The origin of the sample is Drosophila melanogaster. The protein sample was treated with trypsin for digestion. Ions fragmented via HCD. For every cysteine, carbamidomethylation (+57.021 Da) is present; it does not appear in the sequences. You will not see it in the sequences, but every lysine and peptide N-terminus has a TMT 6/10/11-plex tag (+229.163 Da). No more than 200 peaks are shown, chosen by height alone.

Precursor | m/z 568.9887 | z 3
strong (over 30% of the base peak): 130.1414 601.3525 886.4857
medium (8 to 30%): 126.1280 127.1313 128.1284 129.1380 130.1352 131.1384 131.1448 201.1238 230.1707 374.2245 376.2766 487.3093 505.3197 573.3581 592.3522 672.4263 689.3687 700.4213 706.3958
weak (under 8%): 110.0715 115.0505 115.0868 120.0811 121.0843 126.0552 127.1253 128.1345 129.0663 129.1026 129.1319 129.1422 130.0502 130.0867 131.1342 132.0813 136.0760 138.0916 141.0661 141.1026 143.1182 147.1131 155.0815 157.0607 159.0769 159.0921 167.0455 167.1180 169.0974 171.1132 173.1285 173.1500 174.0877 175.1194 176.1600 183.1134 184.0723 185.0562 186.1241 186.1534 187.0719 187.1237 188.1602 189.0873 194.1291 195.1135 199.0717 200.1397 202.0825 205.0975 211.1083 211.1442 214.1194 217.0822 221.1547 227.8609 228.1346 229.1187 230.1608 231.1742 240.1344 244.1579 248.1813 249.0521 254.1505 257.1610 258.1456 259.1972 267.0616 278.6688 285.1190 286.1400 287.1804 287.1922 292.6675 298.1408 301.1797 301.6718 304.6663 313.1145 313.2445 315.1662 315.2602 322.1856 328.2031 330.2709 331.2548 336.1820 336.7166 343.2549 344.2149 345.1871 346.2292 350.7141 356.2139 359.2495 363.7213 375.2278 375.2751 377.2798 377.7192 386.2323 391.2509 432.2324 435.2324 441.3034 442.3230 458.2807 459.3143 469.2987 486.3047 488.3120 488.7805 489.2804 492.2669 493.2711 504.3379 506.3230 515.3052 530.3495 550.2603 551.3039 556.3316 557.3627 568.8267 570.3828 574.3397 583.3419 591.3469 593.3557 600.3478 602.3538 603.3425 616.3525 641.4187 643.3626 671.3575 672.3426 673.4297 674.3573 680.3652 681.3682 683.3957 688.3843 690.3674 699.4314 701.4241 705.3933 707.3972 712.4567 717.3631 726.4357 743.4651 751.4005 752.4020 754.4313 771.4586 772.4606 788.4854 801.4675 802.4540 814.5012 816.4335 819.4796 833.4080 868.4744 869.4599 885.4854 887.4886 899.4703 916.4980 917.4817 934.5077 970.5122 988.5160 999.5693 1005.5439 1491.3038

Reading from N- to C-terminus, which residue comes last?
Lysine (K)

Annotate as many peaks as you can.
ion	m/z
y1	376.2766
y2	505.3197
y3	592.3522
y4	706.3958
y5	819.4796
y6	934.5077
y7	1005.5439
b1	287.1922
b2	374.2245
b3	487.3093
b4	601.3525
b5	700.4213
b6	771.4586
b7	886.4857
b8	999.5693
y1-NH3	359.2495
y2-H2O 2+	244.1579
y3-H2O	574.3397
y4-H2O	688.3843
y4-NH3	689.3687
y4-NH3 2+	345.1871
y5-H2O	801.4675
y5-NH3	802.4540
y6-H2O	916.4980
y6-NH3	917.4817
y7-NH3	988.5160
b2-H2O	356.2139
b3-H2O	469.2987
b4-H2O	583.3419
b5-NH3	683.3957
b6-NH3	754.4313
b7-H2O	868.4744
b7-NH3	869.4599
a1	259.1972
a2	346.2292
a3	459.3143
a4	573.3581
a5	672.4263
a6	743.4651
VA-CO internal	143.1182
AD-CO internal	159.0769
VA internal	171.1132
SI-CO internal	173.1285
NS-CO internal	174.0877
SI-H2O internal	183.1134
NS-H2O internal	184.0723
NV-CO internal	186.1241
AD internal	187.0719
SE-CO internal	189.0873
SE-H2O internal	199.0717
IN-CO internal	200.1397
SI internal	201.1238
NS internal	202.0825
NV internal	214.1194
SE internal	217.0822
IN internal	228.1346
DL internal	229.1187
VAD internal	286.1400
SIN internal	315.1662
cleaved tag	230.1707
reporter ion	126.1280
reporter ion	127.1253
reporter ion	127.1313
reporter ion	128.1284
reporter ion	128.1345
reporter ion	129.1319
reporter ion	129.1380
reporter ion	129.1422
reporter ion	130.1352
reporter ion	130.1414
reporter ion	131.1342
reporter ion	131.1384
reporter ion	131.1448
cleaved tag M+1	231.1742
b2 M+1	375.2278
y1 M+1	377.2798
b3 M+1	488.3120
y2 M+1	506.3230
y3 M+1	593.3557
b4 M+1	602.3538
a5 M+1	673.4297
y4-NH3 M+1	690.3674
b5 M+1	701.4241
y4 M+1	707.3972
b6 M+1	772.4606
b7 M+1	887.4886

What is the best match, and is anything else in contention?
{"GSINVADLNSEK": "firm"}

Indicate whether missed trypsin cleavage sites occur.
No, none.

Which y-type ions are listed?
y1, y2, y3, y4, y5, y6 and y7.

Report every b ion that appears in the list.
b1, b2, b3, b4, b5, b6, b7 and b8.